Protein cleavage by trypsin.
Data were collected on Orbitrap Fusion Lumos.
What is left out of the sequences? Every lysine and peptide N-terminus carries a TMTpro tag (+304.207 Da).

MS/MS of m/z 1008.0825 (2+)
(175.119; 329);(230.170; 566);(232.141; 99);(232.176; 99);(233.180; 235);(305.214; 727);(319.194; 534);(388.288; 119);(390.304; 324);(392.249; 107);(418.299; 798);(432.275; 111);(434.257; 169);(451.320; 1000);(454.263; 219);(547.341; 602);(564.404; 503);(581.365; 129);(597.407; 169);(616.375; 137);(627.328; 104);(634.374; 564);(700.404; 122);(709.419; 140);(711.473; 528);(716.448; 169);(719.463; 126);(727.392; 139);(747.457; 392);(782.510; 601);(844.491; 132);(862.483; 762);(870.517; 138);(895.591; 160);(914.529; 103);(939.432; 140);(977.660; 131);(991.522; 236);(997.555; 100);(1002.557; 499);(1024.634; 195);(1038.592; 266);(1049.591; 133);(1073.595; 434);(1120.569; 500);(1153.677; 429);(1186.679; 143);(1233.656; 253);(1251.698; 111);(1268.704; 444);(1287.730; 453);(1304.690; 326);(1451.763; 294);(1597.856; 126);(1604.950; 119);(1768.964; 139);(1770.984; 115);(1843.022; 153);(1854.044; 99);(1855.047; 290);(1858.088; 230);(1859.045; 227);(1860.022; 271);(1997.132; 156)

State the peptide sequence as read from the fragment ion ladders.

With m/z 1008.0825 and charge 2+, the precursor has a neutral mass of 2014.150 Da.

y series | from C-terminus | start H2O + H+ (19.018):
y1 451.320: +432.302 = K(+304.21)
y2 564.404: +113.084 = L/I
y3 711.473: +147.069 = F
y4 782.510: +71.037 = A
y5 895.591: +113.081 = L/I
y6 1024.634: +129.043 = E
y7 1153.677: +129.043 = E
y8 1268.704: +115.027 = a gap consistent with D
y? 1597.856: +329.152 = an unassigned stretch
Beyond the last y ion, up to the whole peptide (MH+): 417.30 = L/I with the terminal +304.21

b series (read from the N-terminus; start 1.007, a proton):
b1 418.299: +417.292 = L/I with the terminal +304.21
b2 547.341: +129.042 = E
b3 634.374: +87.033 = S
b4 747.457: +113.083 = L/I
b5 862.483: +115.026 = a gap consistent with D
b6 991.522: +129.039 = E
b7 1120.569: +129.047 = E
b8 1233.656: +113.087 = L/I
b9 1304.690: +71.034 = A
b10 1451.763: +147.073 = F
(MH+ - H2O) less the final b ion: 545.38 = possibly K(+304.21) + L/I

From these steps alone: LESL<115.026>EELAFLK. L is written for L/I.

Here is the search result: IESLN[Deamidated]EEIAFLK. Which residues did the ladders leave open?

- N[Deamidated]: calculated 115.027, observed 115.026
Total: 2014.148 Da calculated, 2014.150 Da from the precursor.

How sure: very high
Peak identities:
y1 451.320
y2 564.404
y3 711.473
y4 782.510
y5 895.591
y6 1024.634
y7 1153.677
y8 1268.704
y11 1597.856
b1 418.299
b2 547.341
b3 634.374
b4 747.457
b5 862.483
b6 991.522
b7 1120.569
b8 1233.656
b9 1304.690
b10 1451.763
a1 390.304
a4 719.463
whole tag 305.214